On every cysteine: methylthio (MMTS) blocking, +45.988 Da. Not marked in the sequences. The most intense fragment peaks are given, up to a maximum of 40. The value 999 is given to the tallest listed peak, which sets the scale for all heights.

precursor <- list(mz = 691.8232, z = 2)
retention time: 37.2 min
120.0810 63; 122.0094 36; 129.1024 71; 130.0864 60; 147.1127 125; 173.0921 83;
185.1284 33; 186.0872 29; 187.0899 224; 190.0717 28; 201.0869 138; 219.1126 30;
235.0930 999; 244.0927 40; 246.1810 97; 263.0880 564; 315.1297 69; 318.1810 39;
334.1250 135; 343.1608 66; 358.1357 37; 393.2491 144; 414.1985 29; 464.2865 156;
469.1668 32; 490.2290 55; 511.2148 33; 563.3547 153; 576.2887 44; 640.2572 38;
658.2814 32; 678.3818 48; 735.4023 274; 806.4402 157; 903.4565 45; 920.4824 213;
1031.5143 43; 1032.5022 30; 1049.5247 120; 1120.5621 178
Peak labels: 147.1127: y(1); 246.1810: y(2); 393.2491: y(3); 464.2865: y(4); 563.3547: y(5); 678.3818: y(6); 735.4023: y(7); 806.4402: y(8); 920.4824: y(9); 1049.5247: y(10); 1120.5621: y(11); 263.0880: b(2); 334.1250: b(3); 129.1024: y(1)-H2O; 130.0864: y(1)-NH3; 903.4565: y(9)-NH3; 1031.5143: y(10)-H2O; 1032.5022: y(10)-NH3; 122.0094: a(1); 235.0930: a(2); 173.0921: AE-CO internal; 185.1284: LA internal; 186.0872: NA internal; 201.0869: AE internal; 219.1126: AF internal; 244.0927: EN internal; 315.1297: AEN internal; 318.1810: VAF internal; 343.1608: AGDV internal; 358.1357: NAGD internal; 120.0810: imm. F
Sequence: CLAENAGDVAFVK (secure)
PTMs: only the fixed ones; Elemental formula: C59H95N15O19S2; Monoisotopic mass: 1381.6370 Da; Mass error: -3.7 ppm; Explained intensity: 89%; Protein: Lactotransferrin (LTF, P02788); Residues: 553-565; Protein's organism: Homo sapiens; Observed mass: 1381.632 Da; Residues the ladder does not order: C1-L2

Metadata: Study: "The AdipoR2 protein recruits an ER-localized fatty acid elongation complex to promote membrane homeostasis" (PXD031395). Species listed for the study: Caenorhabditis elegans and Homo sapiens. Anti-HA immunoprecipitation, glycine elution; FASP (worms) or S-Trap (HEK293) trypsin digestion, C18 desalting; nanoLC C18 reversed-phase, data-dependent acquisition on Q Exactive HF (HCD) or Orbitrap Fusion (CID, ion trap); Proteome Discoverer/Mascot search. The proteins had been digested by trypsin. Frag. method: HCD.